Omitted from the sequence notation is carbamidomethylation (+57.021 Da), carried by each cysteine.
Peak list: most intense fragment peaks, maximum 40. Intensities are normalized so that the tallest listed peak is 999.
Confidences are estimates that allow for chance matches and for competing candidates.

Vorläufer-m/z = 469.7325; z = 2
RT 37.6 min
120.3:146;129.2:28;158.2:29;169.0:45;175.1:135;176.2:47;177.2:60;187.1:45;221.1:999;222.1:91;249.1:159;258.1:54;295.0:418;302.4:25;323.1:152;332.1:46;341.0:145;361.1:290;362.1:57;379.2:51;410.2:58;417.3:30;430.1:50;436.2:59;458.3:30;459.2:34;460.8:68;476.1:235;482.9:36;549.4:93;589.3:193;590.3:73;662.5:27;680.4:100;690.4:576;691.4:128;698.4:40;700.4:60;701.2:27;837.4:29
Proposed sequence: TFTLDGER
Match confidence: 99%
Elemental formula: C40H63N11O15; Calculated monoisotopic mass: 937.4505 Da; Error: -0.1 ppm; Bonds covered: 6 of 7; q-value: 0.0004; Precursor neutral mass: 937.450 Da
Peak annotations: 175.1 y(1) | 221.1 a(2) | 249.1 b(2) | 295.0 y(5) 2+ | 332.1 b(3)-H2O | 361.1 y(3) | 362.1 y(3) isotope | 458.3 y(4)-H2O | 459.2 y(4)-NH3 | 460.8 p-H2O 2+ | 476.1 y(4) | 589.3 y(5) | 590.3 y(5) isotope | 690.4 y(6) | 691.4 y(6) isotope | 837.4 y(7)

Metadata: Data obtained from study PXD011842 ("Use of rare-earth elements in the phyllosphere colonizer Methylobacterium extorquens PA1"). Origin (species): Methylorubrum extorquens PA1. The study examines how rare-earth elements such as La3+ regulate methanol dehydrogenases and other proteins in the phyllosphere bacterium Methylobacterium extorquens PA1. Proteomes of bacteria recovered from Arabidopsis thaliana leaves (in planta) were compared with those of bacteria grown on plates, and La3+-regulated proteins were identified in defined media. The sample: strain: PA1; material: bacterial cells; setting: in planta (Arabidopsis thaliana phyllosphere). Proteins were cut into peptides with trypsin. Spectra from Orbitrap Fusion, fragmentation method HCD. The fragment scans are low resolution (about ±0.5 m/z).